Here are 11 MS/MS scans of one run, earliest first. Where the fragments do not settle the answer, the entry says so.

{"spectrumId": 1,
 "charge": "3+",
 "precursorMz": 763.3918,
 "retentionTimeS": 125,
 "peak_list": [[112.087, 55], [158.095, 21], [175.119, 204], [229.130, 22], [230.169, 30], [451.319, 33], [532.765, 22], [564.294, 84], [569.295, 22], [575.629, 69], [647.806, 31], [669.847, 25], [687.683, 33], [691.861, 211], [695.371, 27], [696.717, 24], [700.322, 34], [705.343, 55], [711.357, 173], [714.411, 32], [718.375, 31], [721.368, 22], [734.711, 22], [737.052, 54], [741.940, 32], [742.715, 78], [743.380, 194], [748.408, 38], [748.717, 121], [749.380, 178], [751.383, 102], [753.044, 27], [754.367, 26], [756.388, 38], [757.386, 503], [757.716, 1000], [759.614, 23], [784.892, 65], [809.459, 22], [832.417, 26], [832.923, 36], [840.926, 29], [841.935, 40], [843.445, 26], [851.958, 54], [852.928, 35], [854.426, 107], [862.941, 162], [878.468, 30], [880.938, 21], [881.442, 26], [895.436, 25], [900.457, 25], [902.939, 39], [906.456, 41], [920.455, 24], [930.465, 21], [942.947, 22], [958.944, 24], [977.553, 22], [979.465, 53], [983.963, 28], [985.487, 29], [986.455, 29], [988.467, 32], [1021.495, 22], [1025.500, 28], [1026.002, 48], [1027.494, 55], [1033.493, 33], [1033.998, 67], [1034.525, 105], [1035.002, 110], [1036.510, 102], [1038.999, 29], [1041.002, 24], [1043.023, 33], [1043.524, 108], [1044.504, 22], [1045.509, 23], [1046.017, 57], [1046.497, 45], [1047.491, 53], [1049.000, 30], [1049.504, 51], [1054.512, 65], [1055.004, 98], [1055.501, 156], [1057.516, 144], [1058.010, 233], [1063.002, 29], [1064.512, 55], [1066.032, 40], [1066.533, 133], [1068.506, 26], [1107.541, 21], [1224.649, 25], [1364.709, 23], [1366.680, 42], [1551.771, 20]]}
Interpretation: no reliable match
Observed mass: 2287.154 Da

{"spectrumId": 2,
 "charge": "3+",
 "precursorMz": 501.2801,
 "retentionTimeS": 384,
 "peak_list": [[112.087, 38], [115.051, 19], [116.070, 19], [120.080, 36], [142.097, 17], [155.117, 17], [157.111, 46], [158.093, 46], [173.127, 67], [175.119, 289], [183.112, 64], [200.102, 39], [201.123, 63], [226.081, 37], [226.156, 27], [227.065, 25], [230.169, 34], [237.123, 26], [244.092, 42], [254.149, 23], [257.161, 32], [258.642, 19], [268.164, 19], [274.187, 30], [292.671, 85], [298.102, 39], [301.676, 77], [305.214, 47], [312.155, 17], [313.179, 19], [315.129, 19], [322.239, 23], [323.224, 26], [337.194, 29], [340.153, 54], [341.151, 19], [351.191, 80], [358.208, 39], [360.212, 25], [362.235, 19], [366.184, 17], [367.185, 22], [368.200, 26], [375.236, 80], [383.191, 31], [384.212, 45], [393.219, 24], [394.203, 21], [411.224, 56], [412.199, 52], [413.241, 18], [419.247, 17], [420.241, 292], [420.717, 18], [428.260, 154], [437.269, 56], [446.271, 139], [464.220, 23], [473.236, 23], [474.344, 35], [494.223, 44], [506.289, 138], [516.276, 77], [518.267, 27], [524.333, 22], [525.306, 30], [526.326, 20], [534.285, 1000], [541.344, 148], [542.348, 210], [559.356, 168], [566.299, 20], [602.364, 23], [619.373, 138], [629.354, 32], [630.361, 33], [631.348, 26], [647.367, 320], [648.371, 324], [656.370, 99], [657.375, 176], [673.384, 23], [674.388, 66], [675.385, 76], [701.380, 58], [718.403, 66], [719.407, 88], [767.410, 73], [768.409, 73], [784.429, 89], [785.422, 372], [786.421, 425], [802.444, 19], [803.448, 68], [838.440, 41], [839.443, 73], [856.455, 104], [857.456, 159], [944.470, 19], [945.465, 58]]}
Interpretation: [TMTpro]-DNLAQD[Dehydrated]LATVR 0.85
Observed mass: 1500.818 Da; Stretches of unproven order: none
Assigned peaks: y1 at 175.119 | y2 at 274.187 | y3 at 375.236 | y4 at 446.271 | y5 at 559.356 | y6 at 656.370 | y7 at 784.429 | b1 at 420.241 | b2 at 534.285 | b3 at 647.367 | b4 at 718.403 | y1-NH3 at 158.093 | y2-NH3 at 257.161 | y3-NH3 at 358.208 | y4-H2O at 428.260 | y5-H2O at 541.344 | y7-NH3 at 767.410 | y8-NH3 at 838.440 | b2-H2O at 516.276 | b3-H2O at 629.354 | b4-NH3 at 701.380 | a2 at 506.289 | a3 at 619.373 | internal-TV-CO at 173.127 | internal-TV-H2O at 183.112 | internal-AQ at 200.102 | internal-TV at 201.123 | internal-QD[Dehydrated] at 226.081 | internal-D[Dehydrated]LAT at 383.191 | imm R-NH3 at 112.087 | cleaved tag at 305.214

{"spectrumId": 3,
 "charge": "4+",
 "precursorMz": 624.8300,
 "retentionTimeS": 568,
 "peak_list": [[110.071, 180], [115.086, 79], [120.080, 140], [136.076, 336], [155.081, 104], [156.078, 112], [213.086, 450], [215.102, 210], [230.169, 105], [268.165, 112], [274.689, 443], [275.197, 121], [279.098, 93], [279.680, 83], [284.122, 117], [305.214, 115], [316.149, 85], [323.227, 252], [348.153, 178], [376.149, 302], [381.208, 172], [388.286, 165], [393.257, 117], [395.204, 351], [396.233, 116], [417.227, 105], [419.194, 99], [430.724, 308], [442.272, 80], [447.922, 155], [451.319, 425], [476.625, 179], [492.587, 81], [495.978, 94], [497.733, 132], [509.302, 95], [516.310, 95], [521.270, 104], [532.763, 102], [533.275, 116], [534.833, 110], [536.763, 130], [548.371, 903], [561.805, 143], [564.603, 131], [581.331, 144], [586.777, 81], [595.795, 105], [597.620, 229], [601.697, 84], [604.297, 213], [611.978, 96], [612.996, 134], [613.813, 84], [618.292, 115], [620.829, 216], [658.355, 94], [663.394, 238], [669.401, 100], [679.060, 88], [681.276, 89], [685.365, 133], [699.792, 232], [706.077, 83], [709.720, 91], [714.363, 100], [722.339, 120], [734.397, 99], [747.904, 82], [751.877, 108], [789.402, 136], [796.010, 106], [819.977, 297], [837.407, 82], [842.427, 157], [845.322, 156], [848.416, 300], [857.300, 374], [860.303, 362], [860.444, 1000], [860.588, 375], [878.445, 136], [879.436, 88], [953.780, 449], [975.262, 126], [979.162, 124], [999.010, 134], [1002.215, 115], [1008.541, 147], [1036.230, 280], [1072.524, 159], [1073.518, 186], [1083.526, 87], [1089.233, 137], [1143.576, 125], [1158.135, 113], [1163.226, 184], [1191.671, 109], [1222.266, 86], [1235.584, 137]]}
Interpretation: [TMTpro]-NT[Dehydrated]GTEAPDYLATVDVDPK[TMTpro] 0.15; or [TMTpro]-NTGT[Dehydrated]EAPDYLATVDVDPK[TMTpro] 0.15; or [TMTpro]-NTGTE[Dehydrated]APDYLATVDVDPK[TMTpro] 0.05
Observed mass: 2495.291 Da
Assigned peaks under the best match: y1 at 451.319 | y2 at 548.371 | y2 2+ at 274.689 | y3 at 663.394 | b5 at 789.402 | b6 at 860.444 | b8 at 1072.524 | b9 at 1235.584 | b6-H2O at 842.427 | internal-APD at 284.122 | internal-TVD at 316.149 | internal-PDY at 376.149 | imm Y at 136.076 | cleaved tag at 305.214 | b8 13C at 1073.518

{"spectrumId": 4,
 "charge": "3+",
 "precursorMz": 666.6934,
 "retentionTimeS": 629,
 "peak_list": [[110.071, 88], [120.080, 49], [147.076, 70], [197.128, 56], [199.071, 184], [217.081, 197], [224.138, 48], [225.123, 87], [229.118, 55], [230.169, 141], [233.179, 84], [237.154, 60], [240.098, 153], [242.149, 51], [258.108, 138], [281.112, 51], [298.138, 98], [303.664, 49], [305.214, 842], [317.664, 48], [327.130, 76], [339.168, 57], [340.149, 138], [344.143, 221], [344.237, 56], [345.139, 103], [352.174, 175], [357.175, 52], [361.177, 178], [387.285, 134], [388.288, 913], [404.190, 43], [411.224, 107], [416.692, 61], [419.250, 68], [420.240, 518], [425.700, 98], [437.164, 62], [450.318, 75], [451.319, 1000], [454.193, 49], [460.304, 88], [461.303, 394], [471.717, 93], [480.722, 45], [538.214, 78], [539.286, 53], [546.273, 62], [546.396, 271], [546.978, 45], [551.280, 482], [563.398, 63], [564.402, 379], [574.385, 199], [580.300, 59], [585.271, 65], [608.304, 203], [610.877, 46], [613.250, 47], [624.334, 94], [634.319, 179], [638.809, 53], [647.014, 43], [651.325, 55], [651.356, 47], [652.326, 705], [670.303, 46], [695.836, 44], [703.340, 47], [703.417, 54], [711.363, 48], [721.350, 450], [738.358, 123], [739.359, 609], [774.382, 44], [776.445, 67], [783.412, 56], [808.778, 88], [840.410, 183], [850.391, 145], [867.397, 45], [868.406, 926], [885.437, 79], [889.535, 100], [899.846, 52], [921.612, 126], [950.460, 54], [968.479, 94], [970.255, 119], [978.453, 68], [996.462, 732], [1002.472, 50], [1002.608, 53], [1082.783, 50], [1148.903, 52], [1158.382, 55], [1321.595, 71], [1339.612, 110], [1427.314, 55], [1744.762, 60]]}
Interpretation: no peptide assigned
Observed mass: 1997.058 Da

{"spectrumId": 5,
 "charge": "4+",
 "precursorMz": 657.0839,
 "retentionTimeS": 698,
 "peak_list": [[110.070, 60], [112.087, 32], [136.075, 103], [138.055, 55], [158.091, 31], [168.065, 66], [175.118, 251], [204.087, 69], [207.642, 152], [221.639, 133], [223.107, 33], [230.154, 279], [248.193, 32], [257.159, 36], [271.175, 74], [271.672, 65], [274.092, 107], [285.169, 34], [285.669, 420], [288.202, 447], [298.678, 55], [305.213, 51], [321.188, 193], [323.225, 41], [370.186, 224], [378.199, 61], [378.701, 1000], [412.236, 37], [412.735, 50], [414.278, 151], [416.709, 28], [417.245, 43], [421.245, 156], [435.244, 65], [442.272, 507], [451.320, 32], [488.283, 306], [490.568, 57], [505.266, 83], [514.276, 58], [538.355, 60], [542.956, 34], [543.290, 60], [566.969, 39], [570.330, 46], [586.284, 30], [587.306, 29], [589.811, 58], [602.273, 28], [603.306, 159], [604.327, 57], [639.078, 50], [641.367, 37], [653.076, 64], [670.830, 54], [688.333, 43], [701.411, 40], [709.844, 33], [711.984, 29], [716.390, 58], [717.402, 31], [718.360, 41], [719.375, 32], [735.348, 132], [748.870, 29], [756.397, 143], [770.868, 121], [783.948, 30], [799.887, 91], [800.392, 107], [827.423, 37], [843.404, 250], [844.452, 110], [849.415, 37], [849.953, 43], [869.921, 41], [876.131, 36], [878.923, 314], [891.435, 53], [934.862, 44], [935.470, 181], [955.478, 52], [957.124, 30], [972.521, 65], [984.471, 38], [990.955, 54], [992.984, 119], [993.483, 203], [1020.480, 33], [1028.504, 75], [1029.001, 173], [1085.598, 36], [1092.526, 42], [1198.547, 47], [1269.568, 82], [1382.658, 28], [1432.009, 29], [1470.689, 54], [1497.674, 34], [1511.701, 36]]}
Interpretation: [TMTpro]-HQADIASYQEAIQQLDAELR, carrying a sodium ion in place of a proton (+21.982 Da) at an undetermined site 0.90
Observed mass: 2624.306 Da
Assigned peaks: y1 at 175.118 | y2 at 288.202 | y3 at 417.245 | y4 at 488.283 | y5 at 603.306 | y6 at 716.390 | y7 at 844.452 | y8 at 972.521 | y9 at 1085.598 | y12 2+ at 718.360 | y13 2+ at 799.887 | y14 2+ at 843.404 | y15 2+ at 878.923 | y16 2+ at 935.470 | y17 2+ at 992.984 | y18 2+ at 1028.504 | y19 2+ at 1092.526 | b1 at 442.272 | b1 2+ at 221.639 | b2 at 570.330 | b2 2+ at 285.669 | b3 at 641.367 | b3 2+ at 321.188 | b4 at 756.397 | b4 2+ at 378.701 | b5 2+ at 435.244 | b7 2+ at 514.276 | b10 2+ at 735.348 | b11 2+ at 770.868 | b12 2+ at 827.423 | b13 2+ at 891.435 | b14 2+ at 955.478 | y1-NH3 at 158.091 | y2-NH3 at 271.175 | y5-NH3 at 586.284 | y12-NH3 2+ at 709.844 | y15-H2O 2+ at 869.921 | y17-NH3 2+ at 984.471 | b4-NH3 2+ at 370.186 | b7-H2O 2+ at 505.266 | b8-NH3 2+ at 587.306 | a1 at 414.278 | imm H at 110.070 | imm R-NH3 at 112.087 | imm Y at 136.075 | cleaved tag at 305.213 | y13 2+ 13C at 800.392 | y17 2+ 13C at 993.483 | y18 2+ 13C at 1029.001

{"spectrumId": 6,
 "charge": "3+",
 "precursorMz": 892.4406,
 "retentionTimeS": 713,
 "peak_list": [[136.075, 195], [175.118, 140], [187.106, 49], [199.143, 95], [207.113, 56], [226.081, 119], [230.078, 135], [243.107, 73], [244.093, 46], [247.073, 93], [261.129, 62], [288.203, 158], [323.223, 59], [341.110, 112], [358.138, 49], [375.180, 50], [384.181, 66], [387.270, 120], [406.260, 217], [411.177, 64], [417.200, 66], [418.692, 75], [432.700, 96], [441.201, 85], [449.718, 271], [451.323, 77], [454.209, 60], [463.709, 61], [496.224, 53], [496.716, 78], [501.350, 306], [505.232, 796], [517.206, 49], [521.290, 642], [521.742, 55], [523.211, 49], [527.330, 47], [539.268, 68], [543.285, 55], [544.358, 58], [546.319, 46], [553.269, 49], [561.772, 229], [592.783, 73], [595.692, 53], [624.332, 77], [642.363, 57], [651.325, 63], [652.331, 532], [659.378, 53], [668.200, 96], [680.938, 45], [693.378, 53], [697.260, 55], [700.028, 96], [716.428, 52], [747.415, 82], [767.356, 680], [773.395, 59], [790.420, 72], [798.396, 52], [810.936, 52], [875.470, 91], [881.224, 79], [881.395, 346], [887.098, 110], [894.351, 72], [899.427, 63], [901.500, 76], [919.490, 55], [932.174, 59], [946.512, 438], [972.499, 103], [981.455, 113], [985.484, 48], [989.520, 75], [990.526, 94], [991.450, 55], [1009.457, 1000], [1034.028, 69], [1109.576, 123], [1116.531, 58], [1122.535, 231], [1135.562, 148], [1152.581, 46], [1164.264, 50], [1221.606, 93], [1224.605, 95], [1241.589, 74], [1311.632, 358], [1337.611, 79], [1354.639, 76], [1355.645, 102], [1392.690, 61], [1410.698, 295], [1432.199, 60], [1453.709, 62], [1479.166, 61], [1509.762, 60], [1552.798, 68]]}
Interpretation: [TMTpro]-TDMDNQIVVSDYAQ[Deamidated]MDRVLR selected as M+1 0.90
Observed mass: 2674.300 Da (M+1 peak); Stretches of unproven order: S10-D11, A13-R17
Assigned peaks: y1 at 175.118 | y2 at 288.203 | y3 at 387.270 | y8 at 989.520 | y9 at 1152.581 | y11 at 1354.639 | y12 at 1453.709 | y13 at 1552.798 | b1 at 406.260 | b2 at 521.290 | b3 at 652.331 | b4 at 767.356 | b5 at 881.395 | b6 at 1009.457 | b7 at 1122.535 | b8 at 1221.606 | y8-NH3 at 972.499 | y9-NH3 at 1135.562 | y11-NH3 at 1337.611 | b6-H2O at 991.450 | b19-H2O 2+ at 1241.589 | a3 at 624.332 | a6 at 981.455 | internal-VS at 187.106 | internal-VV at 199.143 | internal-DN at 230.078 | internal-NQ at 243.107 | internal-DM at 247.073 | imm Y at 136.075 | y8 13C at 990.526 | y11 13C at 1355.645

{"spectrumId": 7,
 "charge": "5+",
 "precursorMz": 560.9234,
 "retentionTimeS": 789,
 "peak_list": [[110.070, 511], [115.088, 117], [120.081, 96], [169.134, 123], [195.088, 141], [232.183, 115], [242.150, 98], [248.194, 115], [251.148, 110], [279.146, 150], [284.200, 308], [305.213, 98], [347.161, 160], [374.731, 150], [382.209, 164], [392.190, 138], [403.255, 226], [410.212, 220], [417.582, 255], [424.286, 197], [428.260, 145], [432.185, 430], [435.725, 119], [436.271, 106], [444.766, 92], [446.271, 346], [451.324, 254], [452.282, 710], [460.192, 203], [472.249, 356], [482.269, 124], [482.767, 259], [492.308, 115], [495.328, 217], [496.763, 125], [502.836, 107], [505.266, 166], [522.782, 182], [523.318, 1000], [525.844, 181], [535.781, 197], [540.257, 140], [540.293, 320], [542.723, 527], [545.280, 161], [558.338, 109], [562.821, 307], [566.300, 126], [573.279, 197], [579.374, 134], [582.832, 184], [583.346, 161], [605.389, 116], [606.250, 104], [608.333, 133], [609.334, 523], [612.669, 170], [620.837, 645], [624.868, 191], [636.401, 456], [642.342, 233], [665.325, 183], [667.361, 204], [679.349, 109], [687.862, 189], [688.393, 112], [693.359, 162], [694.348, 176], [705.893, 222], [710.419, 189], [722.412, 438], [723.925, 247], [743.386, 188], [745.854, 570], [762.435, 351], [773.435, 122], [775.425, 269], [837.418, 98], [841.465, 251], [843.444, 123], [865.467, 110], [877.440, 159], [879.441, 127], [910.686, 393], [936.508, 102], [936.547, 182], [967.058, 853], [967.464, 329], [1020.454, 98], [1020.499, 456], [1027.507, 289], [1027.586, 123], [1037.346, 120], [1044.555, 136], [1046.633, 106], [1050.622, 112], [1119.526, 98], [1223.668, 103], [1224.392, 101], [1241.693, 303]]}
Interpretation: [TMTpro]-FALPS[Dehydrated]PQHILGLPVGQHIYLSAR 0.85
Observed mass: 2799.581 Da; Stretches of unproven order: P4-Q7, H8-I9, G11-L12, P13-V14, G15-H17, L20-R23
Assigned peaks: y4 at 446.271 | y5 at 609.334 | y6 at 722.412 | y9 at 1044.555 | y9 2+ at 522.782 | y11 2+ at 620.837 | y13 2+ at 705.893 | y14 2+ at 762.435 | b1 at 452.282 | b2 at 523.318 | b3 at 636.401 | b7 at 1027.586 | y4-H2O at 428.260 | y7-H2O at 841.465 | a1 at 424.286 | a2 at 495.328 | internal-PVGQ at 382.209 | internal-PS[Dehydrated]PQ at 392.190 | imm H at 110.070 | imm F at 120.081 | cleaved tag at 305.213

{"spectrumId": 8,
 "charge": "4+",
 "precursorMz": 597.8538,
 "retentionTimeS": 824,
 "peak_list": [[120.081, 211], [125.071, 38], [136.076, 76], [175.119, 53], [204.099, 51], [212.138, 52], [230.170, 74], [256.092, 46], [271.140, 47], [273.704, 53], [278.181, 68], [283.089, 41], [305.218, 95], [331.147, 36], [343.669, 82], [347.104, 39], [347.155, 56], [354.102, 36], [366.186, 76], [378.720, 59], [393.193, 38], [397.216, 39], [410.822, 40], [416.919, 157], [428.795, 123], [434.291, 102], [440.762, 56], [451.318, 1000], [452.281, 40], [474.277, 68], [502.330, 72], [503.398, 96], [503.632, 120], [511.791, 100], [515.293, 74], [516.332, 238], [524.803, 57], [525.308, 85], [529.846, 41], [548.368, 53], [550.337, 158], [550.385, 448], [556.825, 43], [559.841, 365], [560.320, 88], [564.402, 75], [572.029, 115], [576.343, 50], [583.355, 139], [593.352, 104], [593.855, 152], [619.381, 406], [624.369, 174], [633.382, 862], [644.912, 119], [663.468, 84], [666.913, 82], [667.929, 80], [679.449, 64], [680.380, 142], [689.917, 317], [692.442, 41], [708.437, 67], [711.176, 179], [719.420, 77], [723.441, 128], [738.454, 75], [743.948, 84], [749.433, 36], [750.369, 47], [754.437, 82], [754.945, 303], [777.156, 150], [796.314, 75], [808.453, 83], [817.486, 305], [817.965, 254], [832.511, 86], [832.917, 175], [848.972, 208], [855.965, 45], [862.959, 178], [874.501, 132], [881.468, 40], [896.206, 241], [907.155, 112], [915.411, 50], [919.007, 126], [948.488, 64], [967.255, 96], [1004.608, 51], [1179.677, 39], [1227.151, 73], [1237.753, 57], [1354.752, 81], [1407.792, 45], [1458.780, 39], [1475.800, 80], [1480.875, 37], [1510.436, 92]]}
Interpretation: [TMTpro]-K[TMTpro]FFSFIEGC[Carbamidomethyl]LVK[TMTpro] selected as M+1 0.99
Observed mass: 2387.386 Da (M+1 peak); Stretches of unproven order: K1-F3, G8-C9
Assigned peaks: y1 at 451.318 | y2 at 550.385 | y3 at 663.468 | y5 2+ at 440.762 | b3 2+ at 516.332 | b4 2+ at 559.841 | b5 2+ at 633.382 | b6 2+ at 689.917 | b7 2+ at 754.437 | b9 2+ at 862.959 | y1-NH3 at 434.291 | b5-H2O 2+ at 624.369 | precursor-NH3 4+ at 593.352 | imm F at 120.081 | b7 2+ 13C at 754.945

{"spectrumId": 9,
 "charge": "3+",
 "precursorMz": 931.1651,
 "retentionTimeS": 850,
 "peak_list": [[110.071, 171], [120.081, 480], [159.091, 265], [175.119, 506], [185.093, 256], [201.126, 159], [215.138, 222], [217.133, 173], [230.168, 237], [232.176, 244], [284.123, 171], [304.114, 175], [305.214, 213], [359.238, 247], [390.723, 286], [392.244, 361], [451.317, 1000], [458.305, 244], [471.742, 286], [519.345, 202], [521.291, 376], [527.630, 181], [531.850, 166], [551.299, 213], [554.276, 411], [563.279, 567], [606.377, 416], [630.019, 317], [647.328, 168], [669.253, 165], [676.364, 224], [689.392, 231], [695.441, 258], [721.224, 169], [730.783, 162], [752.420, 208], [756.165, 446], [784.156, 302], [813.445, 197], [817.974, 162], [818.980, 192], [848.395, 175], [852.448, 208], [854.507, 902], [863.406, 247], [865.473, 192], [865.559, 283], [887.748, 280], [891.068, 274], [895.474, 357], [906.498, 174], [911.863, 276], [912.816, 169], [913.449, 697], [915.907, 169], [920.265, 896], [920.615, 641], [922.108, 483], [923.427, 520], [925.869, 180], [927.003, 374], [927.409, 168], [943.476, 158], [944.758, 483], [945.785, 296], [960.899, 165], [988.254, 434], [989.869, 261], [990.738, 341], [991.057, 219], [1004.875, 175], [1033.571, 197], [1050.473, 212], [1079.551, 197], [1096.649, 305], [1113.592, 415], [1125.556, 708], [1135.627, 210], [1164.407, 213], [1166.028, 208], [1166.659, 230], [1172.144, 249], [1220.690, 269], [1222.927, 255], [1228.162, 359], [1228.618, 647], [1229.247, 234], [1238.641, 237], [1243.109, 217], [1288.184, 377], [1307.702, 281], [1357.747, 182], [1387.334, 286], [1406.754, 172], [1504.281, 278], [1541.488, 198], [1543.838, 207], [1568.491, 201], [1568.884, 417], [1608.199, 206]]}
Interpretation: [TMTpro]-TLSSSDTELLVLN[Deamidated]GSDPVAEVAIR 0.90
Observed mass: 2790.473 Da; Stretches of unproven order: T1-L2, S4-D6, T7-E8, L10-L12, G14-D16, P17-E20, A22-I23
Assigned peaks: y1 at 175.119 | y3 at 359.238 | y4 at 458.305 | y8 at 854.507 | y11 at 1113.592 | y12 at 1228.618 | b2 at 519.345 | b3 at 606.377 | b6 at 895.474 | b8 at 1125.556 | b9 at 1238.641 | cleaved tag at 305.214

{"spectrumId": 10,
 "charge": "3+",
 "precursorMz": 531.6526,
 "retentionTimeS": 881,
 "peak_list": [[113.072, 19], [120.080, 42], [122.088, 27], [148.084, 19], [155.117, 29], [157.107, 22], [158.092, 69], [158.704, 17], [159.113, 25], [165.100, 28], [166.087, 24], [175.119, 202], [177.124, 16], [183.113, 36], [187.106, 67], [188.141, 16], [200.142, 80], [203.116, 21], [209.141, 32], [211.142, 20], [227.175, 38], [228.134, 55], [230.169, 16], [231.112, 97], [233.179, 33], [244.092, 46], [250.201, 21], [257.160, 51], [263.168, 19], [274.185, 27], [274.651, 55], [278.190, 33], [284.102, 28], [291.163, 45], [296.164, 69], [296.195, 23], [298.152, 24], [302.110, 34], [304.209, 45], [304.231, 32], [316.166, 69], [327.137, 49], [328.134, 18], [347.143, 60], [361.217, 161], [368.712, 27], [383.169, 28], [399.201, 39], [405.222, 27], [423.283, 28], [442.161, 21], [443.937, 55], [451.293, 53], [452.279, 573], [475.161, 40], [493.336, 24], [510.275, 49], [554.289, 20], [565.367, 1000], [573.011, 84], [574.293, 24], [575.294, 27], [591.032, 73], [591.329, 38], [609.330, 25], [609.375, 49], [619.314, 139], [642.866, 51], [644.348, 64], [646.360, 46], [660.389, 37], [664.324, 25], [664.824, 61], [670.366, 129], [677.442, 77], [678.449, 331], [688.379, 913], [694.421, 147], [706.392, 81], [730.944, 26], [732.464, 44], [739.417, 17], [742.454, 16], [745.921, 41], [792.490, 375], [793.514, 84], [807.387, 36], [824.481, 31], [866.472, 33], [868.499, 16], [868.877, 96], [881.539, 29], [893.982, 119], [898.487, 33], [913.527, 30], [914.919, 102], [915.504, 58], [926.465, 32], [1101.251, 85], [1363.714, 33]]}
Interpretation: unknown
Observed mass: 1591.936 Da

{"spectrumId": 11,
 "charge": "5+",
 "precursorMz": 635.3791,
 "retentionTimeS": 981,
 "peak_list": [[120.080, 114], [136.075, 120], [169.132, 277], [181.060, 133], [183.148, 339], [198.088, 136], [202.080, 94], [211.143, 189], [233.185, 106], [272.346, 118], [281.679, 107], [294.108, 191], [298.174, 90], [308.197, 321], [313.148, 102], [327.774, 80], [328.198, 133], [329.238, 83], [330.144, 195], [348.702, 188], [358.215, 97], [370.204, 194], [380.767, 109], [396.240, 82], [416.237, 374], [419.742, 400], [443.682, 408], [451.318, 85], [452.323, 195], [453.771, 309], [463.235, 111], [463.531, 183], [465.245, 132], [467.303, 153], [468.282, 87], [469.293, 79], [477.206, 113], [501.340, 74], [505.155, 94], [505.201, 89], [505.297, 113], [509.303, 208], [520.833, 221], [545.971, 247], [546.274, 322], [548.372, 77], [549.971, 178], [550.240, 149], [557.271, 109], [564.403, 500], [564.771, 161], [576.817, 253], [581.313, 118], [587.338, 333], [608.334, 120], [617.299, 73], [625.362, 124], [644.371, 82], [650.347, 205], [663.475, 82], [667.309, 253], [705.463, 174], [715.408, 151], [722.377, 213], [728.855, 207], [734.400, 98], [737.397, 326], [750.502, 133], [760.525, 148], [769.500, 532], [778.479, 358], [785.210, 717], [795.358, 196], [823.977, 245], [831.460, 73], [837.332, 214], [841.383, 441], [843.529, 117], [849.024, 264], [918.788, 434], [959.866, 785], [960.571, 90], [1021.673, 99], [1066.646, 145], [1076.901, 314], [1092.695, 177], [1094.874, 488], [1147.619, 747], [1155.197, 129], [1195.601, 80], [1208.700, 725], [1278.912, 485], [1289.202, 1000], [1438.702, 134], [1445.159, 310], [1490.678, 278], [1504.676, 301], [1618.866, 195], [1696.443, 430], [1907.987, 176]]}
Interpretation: [TMTpro]-YR[Deamidated]NVLNSQNLQPPIIPLFPVIK[TMTpro] 0.40
Observed mass: 3171.859 Da
Assigned peaks: y1 at 451.318 | y2 at 564.403 | y3 at 663.475 | y4 at 760.525 | y4 2+ at 380.767 | y11 2+ at 769.500 | b1 at 468.282 | b2 at 625.362 | b3 2+ at 370.204 | b4 2+ at 419.742 | b7 2+ at 576.817 | b2-NH3 at 608.334 | b3-NH3 at 722.377 | b11-NH3 at 1618.866 | imm F at 120.080 | imm Y at 136.075

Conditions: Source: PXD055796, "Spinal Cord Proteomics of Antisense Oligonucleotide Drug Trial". Organism(s): Homo sapiens. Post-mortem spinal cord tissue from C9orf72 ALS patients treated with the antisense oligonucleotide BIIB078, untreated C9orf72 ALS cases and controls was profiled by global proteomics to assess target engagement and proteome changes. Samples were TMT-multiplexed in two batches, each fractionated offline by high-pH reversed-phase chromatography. Conditions of this sample: run type: fraction series; material: spinal cord tissue; extract: high-pH reversed-phase peptide fraction; fraction: 57. Digestion enzyme: trypsin. Setup: Orbitrap Astral, HCD.